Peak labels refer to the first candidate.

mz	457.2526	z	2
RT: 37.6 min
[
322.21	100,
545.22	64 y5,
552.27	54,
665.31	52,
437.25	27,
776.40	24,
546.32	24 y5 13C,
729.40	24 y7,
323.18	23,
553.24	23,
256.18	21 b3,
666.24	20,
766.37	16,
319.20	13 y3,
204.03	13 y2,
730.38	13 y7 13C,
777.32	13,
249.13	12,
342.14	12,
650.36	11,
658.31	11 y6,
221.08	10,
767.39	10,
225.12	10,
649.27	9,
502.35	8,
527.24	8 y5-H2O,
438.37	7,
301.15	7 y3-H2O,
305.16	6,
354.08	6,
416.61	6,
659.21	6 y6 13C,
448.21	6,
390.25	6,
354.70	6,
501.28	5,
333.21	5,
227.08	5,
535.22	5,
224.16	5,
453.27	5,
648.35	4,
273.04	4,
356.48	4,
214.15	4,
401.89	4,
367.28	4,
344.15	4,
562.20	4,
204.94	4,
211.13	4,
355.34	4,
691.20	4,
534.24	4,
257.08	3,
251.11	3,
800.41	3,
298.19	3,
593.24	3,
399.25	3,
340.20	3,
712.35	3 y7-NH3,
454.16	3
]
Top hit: ALALPEDGK (confidence 0.99)
Monoisotopic mass: 912.4916 Da | Explained intensity: 26% | Backbone bonds with an ion: 5 of 8 | Source protein: Caffeoyl-CoA O-methyltransferase 1 (CCOAOMT1, O49499) | Protein's organism: Arabidopsis thaliana | Precursor neutral mass: 912.491 Da

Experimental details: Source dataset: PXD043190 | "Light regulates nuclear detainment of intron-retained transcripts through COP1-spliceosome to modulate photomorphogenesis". Organism of origin: Arabidopsis thaliana. The sample: genotype: DCS5 overexpression (YFP tag); treatment: immunoprecipitation bait DCS5 (YFP tag). Digestion: trypsin. The fragmentation method was HCD, and the measurements were made on Orbitrap Fusion. MS2 resolution: low (0.5 m/z tolerance).